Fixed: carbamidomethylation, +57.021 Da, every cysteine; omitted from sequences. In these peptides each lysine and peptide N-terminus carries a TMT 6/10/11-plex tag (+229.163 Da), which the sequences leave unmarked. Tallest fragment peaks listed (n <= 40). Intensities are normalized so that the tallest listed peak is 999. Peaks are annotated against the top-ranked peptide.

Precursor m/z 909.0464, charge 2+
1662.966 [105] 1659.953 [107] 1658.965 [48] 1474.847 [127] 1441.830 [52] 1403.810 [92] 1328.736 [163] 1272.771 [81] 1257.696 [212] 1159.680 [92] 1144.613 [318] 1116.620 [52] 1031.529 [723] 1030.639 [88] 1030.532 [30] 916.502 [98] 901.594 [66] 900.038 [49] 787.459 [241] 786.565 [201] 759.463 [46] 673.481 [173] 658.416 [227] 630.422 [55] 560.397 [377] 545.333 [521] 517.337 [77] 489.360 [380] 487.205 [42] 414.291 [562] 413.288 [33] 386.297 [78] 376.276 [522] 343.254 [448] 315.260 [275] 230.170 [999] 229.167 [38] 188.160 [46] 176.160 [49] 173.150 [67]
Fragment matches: 376.276 (y1), 489.360 (y2), 560.397 (y3), 673.481 (y4), 786.565 (y5), 901.594 (y6), 1030.639 (y7), 1159.680 (y8), 1272.771 (y9), 1403.810 (y10), 1474.847 (y11), 343.254 (b1), 414.291 (b2), 545.333 (b3), 658.416 (b4), 787.459 (b5), 916.502 (b6), 1031.529 (b7), 1144.613 (b8), 1257.696 (b9), 1328.736 (b10), 1441.830 (b11), 315.260 (a1), 386.297 (a2), 517.337 (a3), 630.422 (a4), 759.463 (a5), 1116.620 (a8), 900.038 (precursor-H2O++), 487.205 (LEED internal), 230.170 (tag ion)
Interpretation: LAMLEEDLLALK - 0.99
Chemical formula: C77[13C]8H147N15[15N]2O23S | Calculated mass: 1816.0786 Da | Precursor mass error: -0.2 ppm | Bonds covered: 11 of 11 | Organism: Homo sapiens

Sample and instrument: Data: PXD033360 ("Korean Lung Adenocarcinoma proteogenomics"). The sample analysed here came from Homo sapiens. Sample conditions: material: lung tissue; clinical group: never-smoker lung adenocarcinoma without EGFR or ALK alteration; extract: tryptic peptides, high-pH reversed-phase fraction, global proteome; fraction: 6. Proteolysis was carried out with trypsin. Setup: Q Exactive, HCD.